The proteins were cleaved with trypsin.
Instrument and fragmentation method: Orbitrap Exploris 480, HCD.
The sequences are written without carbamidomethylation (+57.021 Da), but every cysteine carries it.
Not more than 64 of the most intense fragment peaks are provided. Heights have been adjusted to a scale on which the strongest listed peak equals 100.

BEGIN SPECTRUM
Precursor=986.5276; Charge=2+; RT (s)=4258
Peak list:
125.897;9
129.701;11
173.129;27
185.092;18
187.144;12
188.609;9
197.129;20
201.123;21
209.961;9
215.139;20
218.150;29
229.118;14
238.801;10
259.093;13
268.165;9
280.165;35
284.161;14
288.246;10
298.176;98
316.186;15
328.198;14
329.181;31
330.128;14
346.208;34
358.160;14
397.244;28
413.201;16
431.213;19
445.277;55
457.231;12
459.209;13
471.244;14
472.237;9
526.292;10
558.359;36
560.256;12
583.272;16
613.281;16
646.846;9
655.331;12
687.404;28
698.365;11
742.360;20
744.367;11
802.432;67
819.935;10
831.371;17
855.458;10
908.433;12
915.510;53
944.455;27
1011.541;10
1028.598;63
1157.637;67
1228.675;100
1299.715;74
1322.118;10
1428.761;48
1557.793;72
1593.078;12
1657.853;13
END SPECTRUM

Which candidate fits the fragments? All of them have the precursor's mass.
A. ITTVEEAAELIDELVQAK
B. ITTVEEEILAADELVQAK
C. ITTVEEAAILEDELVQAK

Result: A, ITTVEEAAELIDELVQAK. For the b and y ions, the match counts are 16 for A, 11 for B and 14 for C.

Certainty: firm
Matched peaks: a2 187.144, b2-H2O 197.129, y2-NH3 201.123, b2 215.139, y2 218.150, internal-VE 229.118, internal-EE 259.093, b3-H2O 298.176, b3 316.186, y3-H2O 328.198, y3-NH3 329.181, internal-EEA 330.128, y3 346.208, internal-VEE 358.160, b4-H2O 397.244, internal-TTVE 431.213, y4 445.277, internal-DELV 457.231, internal-TVEE 459.209, internal-ELID 471.244, b5-H2O 526.292, y5 558.359, b6-H2O 655.331, y6 687.404, y7 802.432, y15-H2O++ 819.935, y8 915.510, b9 944.455, y9 1028.598, y10 1157.637, y11 1228.675, y12 1299.715, y13 1428.761, y14 1557.793